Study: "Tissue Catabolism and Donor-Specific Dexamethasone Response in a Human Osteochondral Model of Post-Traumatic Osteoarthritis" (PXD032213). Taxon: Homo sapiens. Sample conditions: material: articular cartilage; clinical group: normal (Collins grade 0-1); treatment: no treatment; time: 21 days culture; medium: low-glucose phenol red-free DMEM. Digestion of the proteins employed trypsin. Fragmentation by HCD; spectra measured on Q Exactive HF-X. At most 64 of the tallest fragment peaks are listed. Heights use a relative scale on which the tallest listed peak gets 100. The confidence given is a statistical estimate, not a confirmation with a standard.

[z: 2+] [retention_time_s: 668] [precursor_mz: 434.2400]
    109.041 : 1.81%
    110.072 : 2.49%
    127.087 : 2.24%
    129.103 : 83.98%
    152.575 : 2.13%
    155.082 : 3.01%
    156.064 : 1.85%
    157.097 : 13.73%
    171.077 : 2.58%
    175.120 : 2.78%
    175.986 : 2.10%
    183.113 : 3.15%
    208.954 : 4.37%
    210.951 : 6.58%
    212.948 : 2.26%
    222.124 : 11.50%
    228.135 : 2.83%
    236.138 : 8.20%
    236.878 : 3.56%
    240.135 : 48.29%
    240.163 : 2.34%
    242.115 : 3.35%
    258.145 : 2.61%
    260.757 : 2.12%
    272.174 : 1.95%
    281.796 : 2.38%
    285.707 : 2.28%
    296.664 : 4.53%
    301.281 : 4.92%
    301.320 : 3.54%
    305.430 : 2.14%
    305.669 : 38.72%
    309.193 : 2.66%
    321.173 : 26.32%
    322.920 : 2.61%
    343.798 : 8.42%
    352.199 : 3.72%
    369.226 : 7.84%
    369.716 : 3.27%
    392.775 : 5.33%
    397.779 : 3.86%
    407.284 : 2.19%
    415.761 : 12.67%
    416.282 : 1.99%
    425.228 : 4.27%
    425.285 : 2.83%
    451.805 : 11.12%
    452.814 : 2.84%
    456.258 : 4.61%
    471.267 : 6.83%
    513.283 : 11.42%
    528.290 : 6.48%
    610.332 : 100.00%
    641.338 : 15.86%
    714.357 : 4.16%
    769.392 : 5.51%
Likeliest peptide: EKPGSPPR - near certain, 99%
Calculated monoisotopic mass: 866.4610 Da | Error: +5.1 ppm | Explained intensity: 45% | Bonds covered: 7 of 7 | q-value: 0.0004 | Protein match: Fibronectin (FN1, P02751) | Protein positions: 2029-2036 | Measured neutral mass: 866.465 Da | Termini: one end was not made by the enzyme
Fragment matches:
127.087,int(PG-CO)
155.082,int(PG)
175.120,y1
240.135,b2-H2O
242.115,int(PGS)
258.145,b2
272.174,y2
296.664,y6-H2O²⁺
305.669,y6²⁺
352.199,y3-NH3
369.226,y3
369.716,y7²⁺
425.228,precursor-H2O²⁺
456.258,y4
513.283,y5
610.332,y6